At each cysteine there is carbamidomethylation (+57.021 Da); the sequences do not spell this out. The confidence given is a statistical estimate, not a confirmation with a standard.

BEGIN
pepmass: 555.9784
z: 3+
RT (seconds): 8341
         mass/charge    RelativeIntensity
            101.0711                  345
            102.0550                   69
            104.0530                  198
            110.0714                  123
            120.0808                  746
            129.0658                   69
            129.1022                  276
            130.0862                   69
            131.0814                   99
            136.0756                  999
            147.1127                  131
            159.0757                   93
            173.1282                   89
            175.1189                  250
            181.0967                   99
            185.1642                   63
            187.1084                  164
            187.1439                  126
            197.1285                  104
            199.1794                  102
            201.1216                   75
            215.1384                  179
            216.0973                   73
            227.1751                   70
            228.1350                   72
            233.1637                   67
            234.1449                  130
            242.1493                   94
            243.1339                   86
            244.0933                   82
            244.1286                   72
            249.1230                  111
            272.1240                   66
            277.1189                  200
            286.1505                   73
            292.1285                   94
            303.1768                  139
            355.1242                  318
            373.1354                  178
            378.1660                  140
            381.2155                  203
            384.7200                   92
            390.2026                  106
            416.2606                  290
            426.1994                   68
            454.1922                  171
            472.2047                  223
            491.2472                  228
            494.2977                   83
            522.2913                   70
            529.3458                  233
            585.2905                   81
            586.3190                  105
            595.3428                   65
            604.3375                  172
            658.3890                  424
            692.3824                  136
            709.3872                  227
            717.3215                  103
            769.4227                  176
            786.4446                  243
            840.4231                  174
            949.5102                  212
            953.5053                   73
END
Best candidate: ITFELIYQELLQR
Assignment confidence: confident
Alternatives: none close
Modifications: none; Molecular formula: C78H124N18O22; Bond coverage: 10 of 12; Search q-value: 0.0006; Source protein: Inter alpha-trypsin inhibitor, heavy chain 4 (Itih4, A6X935); Position in protein: 140-152; Species: Mus musculus; Neutral mass: 1664.913 Da
Peak labels: Q immonium = 101.0711; E immonium = 102.0550; F immonium = 120.0808; Y immonium = 136.0756; y1 = 175.1189; a2 = 187.1439; b2-H2O = 197.1285; internal LI-CO = 199.1794; b2 = 215.1384; internal LI = 227.1751; internal LQ = 242.1493; internal EL = 243.1339; internal TF = 249.1230; internal FE = 277.1189; y2-NH3 = 286.1505; internal YQ = 292.1285; y2 = 303.1768; internal TFE = 378.1660; y6-H2O++ = 384.7200; internal FEL = 390.2026; y3 = 416.2606; b4 = 491.2472; y4 = 529.3458; b5-H2O = 586.3190; b5 = 604.3375; y5 = 658.3890; y6-NH3 = 769.4227; y6 = 786.4446; y7 = 949.5102

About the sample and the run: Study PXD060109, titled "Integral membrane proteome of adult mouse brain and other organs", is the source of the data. Organism: Mus musculus. Sample conditions: genotype: wild type; material: lung; extract: integral membrane fraction (carbonate-extracted); time: adult. The peptides come from proteins digested with trypsin.